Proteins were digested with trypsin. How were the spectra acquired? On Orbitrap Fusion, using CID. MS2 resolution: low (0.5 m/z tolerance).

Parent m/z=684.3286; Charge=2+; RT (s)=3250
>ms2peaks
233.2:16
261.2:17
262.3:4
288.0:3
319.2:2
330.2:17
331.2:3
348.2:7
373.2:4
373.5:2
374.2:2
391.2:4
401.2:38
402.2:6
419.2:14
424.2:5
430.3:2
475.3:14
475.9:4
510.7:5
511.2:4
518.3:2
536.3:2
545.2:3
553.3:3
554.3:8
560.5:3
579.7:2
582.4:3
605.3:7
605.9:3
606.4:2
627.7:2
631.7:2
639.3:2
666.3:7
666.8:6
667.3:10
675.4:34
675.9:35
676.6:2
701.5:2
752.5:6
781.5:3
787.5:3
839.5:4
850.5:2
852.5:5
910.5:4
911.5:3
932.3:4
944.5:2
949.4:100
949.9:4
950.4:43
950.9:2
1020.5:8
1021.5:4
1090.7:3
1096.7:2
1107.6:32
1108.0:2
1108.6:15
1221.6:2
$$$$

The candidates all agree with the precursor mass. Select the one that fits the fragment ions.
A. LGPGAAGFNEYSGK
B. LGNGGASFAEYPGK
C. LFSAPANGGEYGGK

Candidate C: LFSAPANGGEYGGK. Matched b and y ion counts: 2 for A, 2 for B and 19 for C.

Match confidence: 99%
Marked peaks: y4 = 424.2, y5 = 553.3, y7 = 667.3, y8 = 781.5, y9 = 852.5, y10 = 949.4, y10^2+ = 475.3, y11 = 1020.5, y11^2+ = 510.7, y12 = 1107.6, y12^2+ = 554.3, b3 = 348.2, b4 = 419.2, b7 = 701.5, b10 = 944.5, b13 = 1221.6, y5-NH3 = 536.3, b3-H2O = 330.2, b4-H2O = 401.2, a2 = 233.2, a9 = 787.5, y3 or b2 = 261.2, precursor-H2O^2+ = 675.4, y11 isotope = 1021.5